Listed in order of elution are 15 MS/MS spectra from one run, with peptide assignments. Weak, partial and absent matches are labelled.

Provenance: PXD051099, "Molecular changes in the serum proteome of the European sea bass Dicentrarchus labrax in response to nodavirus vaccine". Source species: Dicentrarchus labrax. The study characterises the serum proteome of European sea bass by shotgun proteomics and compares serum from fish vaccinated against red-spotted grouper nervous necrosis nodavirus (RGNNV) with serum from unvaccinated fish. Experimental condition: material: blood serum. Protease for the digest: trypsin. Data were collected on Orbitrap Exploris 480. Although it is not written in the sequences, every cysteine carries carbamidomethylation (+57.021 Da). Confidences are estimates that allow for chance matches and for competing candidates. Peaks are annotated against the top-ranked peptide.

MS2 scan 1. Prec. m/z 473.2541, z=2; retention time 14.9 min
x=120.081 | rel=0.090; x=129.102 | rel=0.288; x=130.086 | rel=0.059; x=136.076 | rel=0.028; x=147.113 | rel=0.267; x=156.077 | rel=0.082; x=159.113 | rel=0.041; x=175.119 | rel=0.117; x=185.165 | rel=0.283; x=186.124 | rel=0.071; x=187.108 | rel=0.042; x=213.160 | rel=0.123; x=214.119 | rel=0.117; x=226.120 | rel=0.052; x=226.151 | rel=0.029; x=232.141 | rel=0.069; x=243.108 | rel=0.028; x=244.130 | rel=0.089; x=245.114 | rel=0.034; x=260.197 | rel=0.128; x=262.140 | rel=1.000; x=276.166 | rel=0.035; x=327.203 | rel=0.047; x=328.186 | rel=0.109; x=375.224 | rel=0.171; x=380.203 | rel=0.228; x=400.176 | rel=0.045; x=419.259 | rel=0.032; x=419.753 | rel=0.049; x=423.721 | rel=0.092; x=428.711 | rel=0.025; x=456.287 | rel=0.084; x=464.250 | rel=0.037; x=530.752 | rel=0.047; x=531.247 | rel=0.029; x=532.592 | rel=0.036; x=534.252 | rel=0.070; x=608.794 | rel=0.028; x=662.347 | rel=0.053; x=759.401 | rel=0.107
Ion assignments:
175.119,y1 +R
276.166,y2 +T
534.252,y4 +EE
662.347,y5 +K
759.401,y6 +P
380.203,y6++
423.721,y7++ +S
187.108,b2 +VS
159.113,a2
464.250,precursor-H2O++
Suggested sequence: VSPKEETR (confidence 99%)
Explained intensity: 19%
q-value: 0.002
Protein: trypsin (cfi, A0A8C4H1E1)

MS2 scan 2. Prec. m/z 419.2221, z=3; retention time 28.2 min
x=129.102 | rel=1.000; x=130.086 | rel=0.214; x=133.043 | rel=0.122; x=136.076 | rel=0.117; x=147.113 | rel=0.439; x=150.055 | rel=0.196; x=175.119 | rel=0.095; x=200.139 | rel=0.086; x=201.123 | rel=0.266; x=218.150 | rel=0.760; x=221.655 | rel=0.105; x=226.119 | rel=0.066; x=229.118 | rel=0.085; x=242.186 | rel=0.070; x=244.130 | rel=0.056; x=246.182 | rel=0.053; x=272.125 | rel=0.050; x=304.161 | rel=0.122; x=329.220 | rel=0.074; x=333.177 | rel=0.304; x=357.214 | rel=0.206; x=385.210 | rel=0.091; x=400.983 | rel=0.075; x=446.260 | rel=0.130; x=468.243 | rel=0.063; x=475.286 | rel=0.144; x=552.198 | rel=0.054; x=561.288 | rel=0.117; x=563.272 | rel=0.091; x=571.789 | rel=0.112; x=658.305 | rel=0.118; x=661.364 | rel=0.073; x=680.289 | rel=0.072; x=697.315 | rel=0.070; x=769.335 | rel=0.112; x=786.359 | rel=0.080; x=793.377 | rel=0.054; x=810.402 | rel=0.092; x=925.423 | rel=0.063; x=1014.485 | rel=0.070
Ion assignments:
147.113,y1 +K
218.150,y2 +A
333.177,y3 +D
446.260,y4 +L
561.288,y5 +D
658.305,y6 +N(-17.03)
786.359,y7 +Q
571.789,y10++ +KDL
242.186,b2 +LK
357.214,b3 +D
810.402,b7
129.102,y1-H2O
130.086,y1-NH3
200.139,y2-H2O
201.123,y2-NH3
769.335,y7-NH3
563.272,y10-NH3++
793.377,b7-NH3
329.220,a3
229.118,DL internal
244.130,KD internal
Suggested sequence: LKDLQN(-17.03)DLDAK (confidence 55%); alternatively LKDLQ(-17.03)NDLDAK (confidence 15%)

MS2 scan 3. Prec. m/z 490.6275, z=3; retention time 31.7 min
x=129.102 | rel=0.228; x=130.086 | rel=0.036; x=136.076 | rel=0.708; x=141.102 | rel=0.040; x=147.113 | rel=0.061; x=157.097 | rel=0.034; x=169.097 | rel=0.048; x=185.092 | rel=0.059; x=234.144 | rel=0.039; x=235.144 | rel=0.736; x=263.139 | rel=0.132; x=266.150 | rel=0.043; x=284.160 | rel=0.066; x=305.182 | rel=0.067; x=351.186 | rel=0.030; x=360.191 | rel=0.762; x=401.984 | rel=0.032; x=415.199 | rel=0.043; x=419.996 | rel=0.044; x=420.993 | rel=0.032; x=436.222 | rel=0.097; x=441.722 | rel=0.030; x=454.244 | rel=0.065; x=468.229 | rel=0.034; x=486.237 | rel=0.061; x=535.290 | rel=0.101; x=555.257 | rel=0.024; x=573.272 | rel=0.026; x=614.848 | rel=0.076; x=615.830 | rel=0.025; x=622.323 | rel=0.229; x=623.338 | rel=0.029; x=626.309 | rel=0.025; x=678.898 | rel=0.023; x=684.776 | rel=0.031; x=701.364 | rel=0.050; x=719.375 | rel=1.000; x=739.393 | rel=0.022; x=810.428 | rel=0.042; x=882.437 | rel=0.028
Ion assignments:
147.113,y1 +K
614.848,y11++
678.898,y12++ +K
129.102,y1-H2O
130.086,y1-NH3
141.102,b3-H2O++
Suggested sequence: LKGALLVDRVEQ(+0.98)K (confidence 55%)

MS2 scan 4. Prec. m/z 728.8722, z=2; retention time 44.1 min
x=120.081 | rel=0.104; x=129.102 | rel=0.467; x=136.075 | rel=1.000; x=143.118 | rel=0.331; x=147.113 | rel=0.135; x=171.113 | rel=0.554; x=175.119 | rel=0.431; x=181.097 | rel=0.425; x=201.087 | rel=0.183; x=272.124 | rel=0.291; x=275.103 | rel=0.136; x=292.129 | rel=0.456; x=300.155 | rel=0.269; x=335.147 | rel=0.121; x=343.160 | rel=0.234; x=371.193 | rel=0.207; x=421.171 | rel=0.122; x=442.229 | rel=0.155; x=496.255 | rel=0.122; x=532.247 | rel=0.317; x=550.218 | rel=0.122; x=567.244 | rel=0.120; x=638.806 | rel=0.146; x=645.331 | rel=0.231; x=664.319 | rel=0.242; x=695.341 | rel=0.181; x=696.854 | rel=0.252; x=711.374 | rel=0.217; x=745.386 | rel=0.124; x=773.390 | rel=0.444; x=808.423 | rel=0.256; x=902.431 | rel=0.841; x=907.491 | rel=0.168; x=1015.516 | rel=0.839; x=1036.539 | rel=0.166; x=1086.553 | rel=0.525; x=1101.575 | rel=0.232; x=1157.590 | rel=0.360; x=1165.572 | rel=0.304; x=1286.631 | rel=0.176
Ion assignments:
175.119,y1 +R
532.247,y4 +NQD
645.331,y5 +I
773.390,y6 +Q
902.431,y7 +E
1015.516,y8 +L
1086.553,y9 +A
1157.590,y10 +A
1286.631,y11 +E
171.113,b2 +VA
300.155,b3 +E
371.193,b4 +A
442.229,b5 +A
907.491,b9-H2O
143.118,a2
201.087,AE internal
272.124,AEA internal
343.160,AEAA internal
Suggested sequence: VAEAALEQINQDR (confidence 75%)

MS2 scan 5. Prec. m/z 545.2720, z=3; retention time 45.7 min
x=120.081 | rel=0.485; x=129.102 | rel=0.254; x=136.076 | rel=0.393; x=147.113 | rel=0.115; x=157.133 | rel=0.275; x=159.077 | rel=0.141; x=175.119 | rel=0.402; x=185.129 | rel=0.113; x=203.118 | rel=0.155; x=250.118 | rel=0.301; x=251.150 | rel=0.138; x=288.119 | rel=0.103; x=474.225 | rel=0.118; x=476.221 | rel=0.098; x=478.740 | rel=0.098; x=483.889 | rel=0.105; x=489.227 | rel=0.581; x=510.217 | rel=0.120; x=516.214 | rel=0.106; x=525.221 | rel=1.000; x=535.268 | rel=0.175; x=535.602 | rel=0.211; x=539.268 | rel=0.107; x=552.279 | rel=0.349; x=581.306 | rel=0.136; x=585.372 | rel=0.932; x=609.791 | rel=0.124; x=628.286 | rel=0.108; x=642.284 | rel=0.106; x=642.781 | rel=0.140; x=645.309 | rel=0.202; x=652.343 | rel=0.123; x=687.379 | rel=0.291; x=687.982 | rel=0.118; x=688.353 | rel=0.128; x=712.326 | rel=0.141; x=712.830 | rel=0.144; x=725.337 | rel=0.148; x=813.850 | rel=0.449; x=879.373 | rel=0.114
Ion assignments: no assignments
Suggested sequence: none found

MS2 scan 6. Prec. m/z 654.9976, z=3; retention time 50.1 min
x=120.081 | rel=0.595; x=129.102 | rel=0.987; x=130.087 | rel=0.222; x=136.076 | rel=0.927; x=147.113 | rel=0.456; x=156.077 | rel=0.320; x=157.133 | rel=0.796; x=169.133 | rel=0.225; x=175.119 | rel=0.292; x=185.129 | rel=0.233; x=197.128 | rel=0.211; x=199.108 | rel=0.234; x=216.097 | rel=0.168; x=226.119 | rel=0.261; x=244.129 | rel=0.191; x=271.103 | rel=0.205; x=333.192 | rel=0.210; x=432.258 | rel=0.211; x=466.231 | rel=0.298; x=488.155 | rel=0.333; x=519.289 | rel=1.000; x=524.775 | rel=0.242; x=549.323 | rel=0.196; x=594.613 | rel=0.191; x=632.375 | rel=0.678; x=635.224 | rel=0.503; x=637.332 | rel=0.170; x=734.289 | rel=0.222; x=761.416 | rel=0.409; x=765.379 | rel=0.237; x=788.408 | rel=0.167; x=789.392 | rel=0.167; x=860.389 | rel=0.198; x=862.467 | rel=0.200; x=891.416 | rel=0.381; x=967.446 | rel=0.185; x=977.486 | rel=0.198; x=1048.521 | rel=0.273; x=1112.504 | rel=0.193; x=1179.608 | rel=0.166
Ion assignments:
175.119,y1 +R
333.192,y3 +TG
432.258,y4 +V
519.289,y5 +S
632.375,y6 +I
761.416,y7 +E
862.467,y8 +T
977.486,y9 +N(+0.98)
244.129,b2 +KD
788.408,b7
226.119,b2-H2O
Suggested sequence: KDMVLNSPTN(+0.98)TEISVTGR (confidence 85%); alternatively KDMVLN(+0.98)SPTNTEISVTGR (confidence 10%)
Explained intensity: 29%
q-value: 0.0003
Protein: Complement C3 (LOC127354389, A0A8C4HN87)

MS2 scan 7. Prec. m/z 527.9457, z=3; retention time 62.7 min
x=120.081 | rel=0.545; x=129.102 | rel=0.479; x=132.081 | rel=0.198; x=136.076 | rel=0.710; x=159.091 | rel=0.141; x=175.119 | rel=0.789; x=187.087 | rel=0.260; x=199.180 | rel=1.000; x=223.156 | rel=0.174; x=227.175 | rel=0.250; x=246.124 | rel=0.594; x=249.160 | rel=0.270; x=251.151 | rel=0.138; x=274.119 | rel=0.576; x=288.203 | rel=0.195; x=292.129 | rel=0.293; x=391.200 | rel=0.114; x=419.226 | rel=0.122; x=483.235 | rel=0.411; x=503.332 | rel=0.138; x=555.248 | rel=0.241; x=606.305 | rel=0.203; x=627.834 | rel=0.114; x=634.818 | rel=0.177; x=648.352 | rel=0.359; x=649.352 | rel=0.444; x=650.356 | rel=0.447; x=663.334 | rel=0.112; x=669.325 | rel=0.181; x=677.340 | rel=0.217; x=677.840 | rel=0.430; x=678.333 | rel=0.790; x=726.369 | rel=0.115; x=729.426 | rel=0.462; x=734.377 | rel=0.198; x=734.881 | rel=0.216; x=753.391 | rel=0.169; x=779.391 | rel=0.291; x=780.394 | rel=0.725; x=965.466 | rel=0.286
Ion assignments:
175.119,y1 +R
503.332,y4 +SLK
753.391,y6 +PE(+23.96)
965.466,y8 +PD
483.235,y8++
606.305,y10++ +FV
634.818,y11++ +G
678.333,y12++ +S
734.881,y13++ +L
227.175,b2 +IL
669.325,y12-H2O++
726.369,y13-NH3++
199.180,a2
274.119,SGF-H2O internal
292.129,SGF internal
391.200,SGFV internal
120.081,immonium F
Suggested sequence: ILSGFVPDPESLKR with an aluminium ion in place of three protons (+23.958 Da); the site is not settled (confidence 90%)

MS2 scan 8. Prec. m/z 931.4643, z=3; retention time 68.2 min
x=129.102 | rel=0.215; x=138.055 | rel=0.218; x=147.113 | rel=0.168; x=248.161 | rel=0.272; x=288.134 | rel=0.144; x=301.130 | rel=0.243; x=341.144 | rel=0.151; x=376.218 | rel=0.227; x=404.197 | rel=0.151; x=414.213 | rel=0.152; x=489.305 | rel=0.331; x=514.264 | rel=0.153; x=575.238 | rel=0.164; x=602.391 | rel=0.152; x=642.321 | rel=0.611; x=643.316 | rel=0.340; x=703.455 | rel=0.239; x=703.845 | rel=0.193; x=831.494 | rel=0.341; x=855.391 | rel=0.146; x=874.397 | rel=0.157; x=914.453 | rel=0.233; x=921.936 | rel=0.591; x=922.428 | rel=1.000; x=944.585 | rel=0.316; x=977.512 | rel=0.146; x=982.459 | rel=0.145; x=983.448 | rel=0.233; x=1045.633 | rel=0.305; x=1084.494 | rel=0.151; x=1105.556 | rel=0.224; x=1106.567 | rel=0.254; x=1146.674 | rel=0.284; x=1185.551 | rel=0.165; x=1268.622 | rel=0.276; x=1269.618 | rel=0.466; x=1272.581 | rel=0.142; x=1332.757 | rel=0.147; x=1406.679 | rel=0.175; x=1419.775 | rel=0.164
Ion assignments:
147.113,y1 +K
248.161,y2 +T
376.218,y3 +Q
489.305,y4 +L
602.391,y5 +L
831.494,y7 +QT
944.585,y8 +L
1045.633,y9 +T
1146.674,y10 +T
1332.757,y12 +DA
1419.775,y13 +S
514.264,b4
643.316,b5 +Q(+0.98)
855.391,b7 +PD
983.448,b8 +Q
1084.494,b9 +T
1185.551,b10 +T
1272.581,b11 +S
874.397,b16++
129.102,y1-H2O
Suggested sequence: ERVEQ(+0.98)PDQTTSTSDATTLQTLLQTK (confidence 45%); alternatively ERVEQPDQ(+0.98)TTSTSDATTLQTLLQTK (confidence 35%)

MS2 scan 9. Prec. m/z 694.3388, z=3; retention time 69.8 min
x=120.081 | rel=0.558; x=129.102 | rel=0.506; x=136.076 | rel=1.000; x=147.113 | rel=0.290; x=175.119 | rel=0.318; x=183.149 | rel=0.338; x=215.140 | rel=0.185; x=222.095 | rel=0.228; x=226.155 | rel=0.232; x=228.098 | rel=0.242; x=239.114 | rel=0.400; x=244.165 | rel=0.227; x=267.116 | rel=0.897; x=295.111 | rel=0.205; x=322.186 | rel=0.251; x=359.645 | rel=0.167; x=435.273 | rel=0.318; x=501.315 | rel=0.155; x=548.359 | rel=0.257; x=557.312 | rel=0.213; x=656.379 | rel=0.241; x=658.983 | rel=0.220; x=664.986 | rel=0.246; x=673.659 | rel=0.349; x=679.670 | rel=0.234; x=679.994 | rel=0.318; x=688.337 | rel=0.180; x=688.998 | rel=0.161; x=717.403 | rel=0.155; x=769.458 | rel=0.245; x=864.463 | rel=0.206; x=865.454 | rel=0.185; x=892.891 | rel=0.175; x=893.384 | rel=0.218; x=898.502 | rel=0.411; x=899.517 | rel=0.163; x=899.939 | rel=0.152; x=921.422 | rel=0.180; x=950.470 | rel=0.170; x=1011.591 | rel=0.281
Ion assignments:
175.119,y1 +R
501.315,y4 +VNL
717.403,y6 +TD
864.463,y7 +F
239.114,b2 +HT
359.645,b6++
688.337,precursor-H2O+++
120.081,immonium F
Suggested sequence: HTLNVDITSPTFTDVNLR plus a potassium ion in place of a proton (+37.956 Da), site not determined (confidence 40%)

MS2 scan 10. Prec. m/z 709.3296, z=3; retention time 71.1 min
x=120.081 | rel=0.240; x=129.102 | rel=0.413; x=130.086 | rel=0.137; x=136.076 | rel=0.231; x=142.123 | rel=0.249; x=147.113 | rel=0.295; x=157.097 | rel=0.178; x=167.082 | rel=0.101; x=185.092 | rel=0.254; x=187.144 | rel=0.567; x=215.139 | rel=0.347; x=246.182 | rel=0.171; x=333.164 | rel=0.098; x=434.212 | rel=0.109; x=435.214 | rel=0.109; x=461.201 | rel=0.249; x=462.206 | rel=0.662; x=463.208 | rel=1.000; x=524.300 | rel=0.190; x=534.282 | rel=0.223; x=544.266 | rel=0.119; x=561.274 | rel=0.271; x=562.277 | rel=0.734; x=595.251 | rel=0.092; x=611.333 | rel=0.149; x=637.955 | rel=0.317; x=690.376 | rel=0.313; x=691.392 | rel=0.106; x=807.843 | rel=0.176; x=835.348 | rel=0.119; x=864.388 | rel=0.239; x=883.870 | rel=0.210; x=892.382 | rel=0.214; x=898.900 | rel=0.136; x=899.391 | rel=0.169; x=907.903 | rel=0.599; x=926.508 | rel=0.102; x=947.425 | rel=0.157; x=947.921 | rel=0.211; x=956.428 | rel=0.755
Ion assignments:
147.113,y1 +K
807.843,y13++
864.388,y14++ +L
907.903,y15++ +S
956.428,y16++ +P
637.955,y16+++
215.139,b2 +IT
129.102,y1-H2O
130.086,y1-NH3
898.900,y15-H2O++
899.391,y15-NH3++
947.425,y16-H2O++
947.921,y16-NH3++
187.144,a2
136.076,immonium Y
Suggested sequence: ITPSLSSTNEVLMYQYNK, carrying a calcium ion in place of two protons (+37.947 Da) at an undetermined site (confidence 40%)

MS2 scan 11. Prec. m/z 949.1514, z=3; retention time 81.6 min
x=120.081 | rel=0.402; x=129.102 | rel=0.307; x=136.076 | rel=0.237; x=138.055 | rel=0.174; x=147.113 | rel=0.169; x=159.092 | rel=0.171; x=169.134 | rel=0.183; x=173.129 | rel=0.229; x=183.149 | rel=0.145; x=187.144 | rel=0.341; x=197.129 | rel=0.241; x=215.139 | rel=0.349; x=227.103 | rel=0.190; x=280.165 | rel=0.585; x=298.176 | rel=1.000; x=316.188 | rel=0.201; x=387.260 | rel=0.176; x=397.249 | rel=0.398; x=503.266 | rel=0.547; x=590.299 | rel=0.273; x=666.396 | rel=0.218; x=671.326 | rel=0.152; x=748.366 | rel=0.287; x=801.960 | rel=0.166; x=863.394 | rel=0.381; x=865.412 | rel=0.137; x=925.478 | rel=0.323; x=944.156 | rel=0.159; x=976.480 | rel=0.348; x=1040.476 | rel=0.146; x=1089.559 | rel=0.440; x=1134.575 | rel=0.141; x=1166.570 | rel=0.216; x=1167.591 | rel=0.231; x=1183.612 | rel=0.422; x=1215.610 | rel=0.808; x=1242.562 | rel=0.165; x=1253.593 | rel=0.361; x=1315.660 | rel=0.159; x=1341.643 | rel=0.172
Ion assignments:
147.113,y1 +K
503.266,y4 +PMQ
590.299,y5 +S
748.366,y7 +SA
863.394,y8 +D
976.480,y9 +L
1089.559,y10 +L
1215.610,y21++
1315.660,y23++ +TV
215.139,b2 +LT
316.188,b3 +T
129.102,y1-H2O
1183.612,y21-CH4SO++
197.129,b2-H2O
298.176,b3-H2O
397.249,b4-H2O
187.144,a2
227.103,PE internal
Suggested sequence: LTTVPEENREVIM(+15.99)QVLLDSASPMQK as its M+1 isotope (confidence 40%)

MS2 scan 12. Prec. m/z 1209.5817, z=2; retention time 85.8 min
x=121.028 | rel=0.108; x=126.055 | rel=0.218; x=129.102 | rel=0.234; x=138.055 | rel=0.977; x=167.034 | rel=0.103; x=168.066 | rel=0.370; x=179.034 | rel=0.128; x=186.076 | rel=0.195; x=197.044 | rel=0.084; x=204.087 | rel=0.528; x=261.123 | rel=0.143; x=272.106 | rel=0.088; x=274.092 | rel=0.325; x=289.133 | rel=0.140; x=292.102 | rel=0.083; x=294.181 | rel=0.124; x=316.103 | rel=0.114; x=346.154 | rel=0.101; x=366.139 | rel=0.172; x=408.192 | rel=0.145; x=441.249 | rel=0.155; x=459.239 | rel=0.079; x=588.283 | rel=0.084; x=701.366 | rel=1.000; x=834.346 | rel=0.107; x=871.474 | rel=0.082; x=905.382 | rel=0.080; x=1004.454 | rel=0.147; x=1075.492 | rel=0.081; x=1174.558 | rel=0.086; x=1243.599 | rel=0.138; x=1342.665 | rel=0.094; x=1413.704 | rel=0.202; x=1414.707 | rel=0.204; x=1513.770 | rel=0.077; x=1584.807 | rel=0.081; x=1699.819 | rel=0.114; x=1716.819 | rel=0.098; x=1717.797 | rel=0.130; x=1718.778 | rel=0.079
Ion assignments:
294.181,y2 +FK
441.249,y3 +F
701.366,y5 +PY
871.474,y7 +GI
1243.599,y10 +NEE
1342.665,y11 +V
1413.704,y12 +A
289.133,b2 +CK
346.154,b3 +G
459.239,b4 +L
588.283,b5 +E
834.346,b7 +MD
905.382,b8 +A
1004.454,b9 +V
1075.492,b10 +A
1174.558,b11 +V
129.102,y1-H2O
272.106,b2-NH3
408.192,PYF internal
1414.707,y12 isotope
Suggested sequence: CKGLEMDAVAVNEEGIPYFFK as its M+1 isotope (confidence 99%)
Explained intensity: 45%
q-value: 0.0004

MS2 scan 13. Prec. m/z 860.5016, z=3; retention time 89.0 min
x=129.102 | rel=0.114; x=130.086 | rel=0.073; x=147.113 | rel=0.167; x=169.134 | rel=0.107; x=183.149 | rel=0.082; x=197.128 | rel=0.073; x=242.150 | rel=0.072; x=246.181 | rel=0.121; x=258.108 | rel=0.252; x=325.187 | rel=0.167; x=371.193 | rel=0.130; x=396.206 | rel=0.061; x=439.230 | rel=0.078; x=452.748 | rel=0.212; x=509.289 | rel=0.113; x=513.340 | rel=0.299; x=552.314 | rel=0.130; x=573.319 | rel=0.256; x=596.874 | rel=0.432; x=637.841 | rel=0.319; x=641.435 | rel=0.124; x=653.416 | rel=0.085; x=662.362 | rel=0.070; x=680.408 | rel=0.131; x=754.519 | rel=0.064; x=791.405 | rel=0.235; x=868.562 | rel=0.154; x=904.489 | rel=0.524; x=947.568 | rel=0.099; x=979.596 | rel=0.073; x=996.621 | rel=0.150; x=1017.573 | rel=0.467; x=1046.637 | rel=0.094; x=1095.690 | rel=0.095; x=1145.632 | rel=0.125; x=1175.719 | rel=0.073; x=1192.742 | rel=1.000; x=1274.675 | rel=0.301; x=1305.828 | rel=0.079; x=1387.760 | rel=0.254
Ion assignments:
147.113,y1 +K
246.181,y2 +V
513.340,y5 +PAV
641.435,y6 +K
754.519,y7 +L
868.562,y8 +N
996.621,y9 +Q
1095.690,y10 +V
1192.742,y11 +P
596.874,y11++
1305.828,y12 +L
653.416,y12++
325.187,b3 +PIN
662.362,b6 +HSL
791.405,b7 +E
396.206,b7++
904.489,b8 +L
452.748,b8++
1017.573,b9 +I
509.289,b9++
1145.632,b10 +Q
573.319,b10++
1274.675,b11 +E
637.841,b11++
1387.760,b12 +L
129.102,y1-H2O
130.086,y1-NH3
979.596,y9-NH3
1175.719,y11-NH3
183.149,a2
169.134,PV-CO internal
197.128,PV internal
242.150,IQ internal
258.108,QE internal
371.193,IQE internal
439.230,PVQN internal
552.314,PVQNL internal
680.408,PVQNLK internal
Suggested sequence: PINHSLELIQELPVQNLKPAVVK (confidence 99%)
Explained intensity: 97%
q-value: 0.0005

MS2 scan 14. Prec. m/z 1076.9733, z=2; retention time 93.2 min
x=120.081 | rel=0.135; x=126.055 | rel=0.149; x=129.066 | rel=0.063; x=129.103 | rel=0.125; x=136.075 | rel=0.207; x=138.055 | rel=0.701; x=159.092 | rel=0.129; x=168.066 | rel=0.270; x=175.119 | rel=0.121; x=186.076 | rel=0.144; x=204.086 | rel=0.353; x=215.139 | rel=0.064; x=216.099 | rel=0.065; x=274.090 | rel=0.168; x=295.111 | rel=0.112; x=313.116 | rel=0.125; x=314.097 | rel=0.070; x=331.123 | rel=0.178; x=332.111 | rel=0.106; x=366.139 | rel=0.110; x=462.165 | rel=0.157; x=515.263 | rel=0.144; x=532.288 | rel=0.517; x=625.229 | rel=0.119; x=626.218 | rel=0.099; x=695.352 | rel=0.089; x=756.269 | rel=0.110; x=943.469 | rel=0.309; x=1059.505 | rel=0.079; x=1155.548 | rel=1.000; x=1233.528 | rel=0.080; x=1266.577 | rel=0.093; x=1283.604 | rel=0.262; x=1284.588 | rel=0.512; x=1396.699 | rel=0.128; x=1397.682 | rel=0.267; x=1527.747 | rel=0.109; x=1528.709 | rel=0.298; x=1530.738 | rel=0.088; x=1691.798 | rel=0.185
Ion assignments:
175.119,y1 +R
532.288,y4 +PPY
695.352,y5 +Y
943.469,y7 +TF
1155.548,y9 +PD
1284.588,y10 +Q(+0.98)
1397.682,y11 +I
1528.709,y12 +M
331.123,b3 +DSQ
462.165,b4 +M
625.229,b5 +Y
756.269,b6 +M
515.263,y4-NH3
1266.577,y10-H2O
313.116,b3-H2O
314.097,b3-NH3
216.099,SQ internal
295.111,MY internal
120.081,immonium F
136.075,immonium Y
Suggested sequence: DSQMYMIQ(+0.98)PDTFYPPYR (confidence 98%)
Explained intensity: 58%
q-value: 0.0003
Protein: Fibrinogen beta chain (fgb, A0A8C4DSN1)

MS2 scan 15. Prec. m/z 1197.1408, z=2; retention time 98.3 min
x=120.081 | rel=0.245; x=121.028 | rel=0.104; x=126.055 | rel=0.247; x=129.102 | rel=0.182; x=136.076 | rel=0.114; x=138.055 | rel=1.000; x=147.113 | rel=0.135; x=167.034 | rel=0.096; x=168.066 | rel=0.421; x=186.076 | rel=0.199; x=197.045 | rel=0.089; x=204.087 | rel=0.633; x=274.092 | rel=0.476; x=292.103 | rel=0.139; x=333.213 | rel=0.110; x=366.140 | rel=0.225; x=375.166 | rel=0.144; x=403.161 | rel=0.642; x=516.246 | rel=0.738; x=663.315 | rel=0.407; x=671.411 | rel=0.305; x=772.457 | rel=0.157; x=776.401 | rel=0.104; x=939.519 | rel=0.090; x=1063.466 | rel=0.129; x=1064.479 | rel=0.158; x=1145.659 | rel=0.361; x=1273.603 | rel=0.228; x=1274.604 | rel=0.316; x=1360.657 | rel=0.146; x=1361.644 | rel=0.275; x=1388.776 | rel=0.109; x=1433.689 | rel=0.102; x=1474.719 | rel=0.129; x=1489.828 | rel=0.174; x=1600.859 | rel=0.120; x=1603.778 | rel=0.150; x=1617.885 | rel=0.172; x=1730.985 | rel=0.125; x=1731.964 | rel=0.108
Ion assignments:
147.113,y1 +K
333.213,y3 +SV
671.411,y6 +PLQ
772.457,y7 +T
1145.659,y10 +PLY
1388.776,y12 +DK
1489.828,y13 +T
1617.885,y14 +Q
1730.985,y15 +I
939.519,y16++ +F
403.161,b4
516.246,b5 +L
663.315,b6 +F
776.401,b7 +I
129.102,y1-H2O
1600.859,y14-NH3
375.166,a4
120.081,immonium F
136.076,immonium Y
Suggested sequence: TN(-17.03)GFLFIQTDKPLYTPLQSVK (confidence 70%)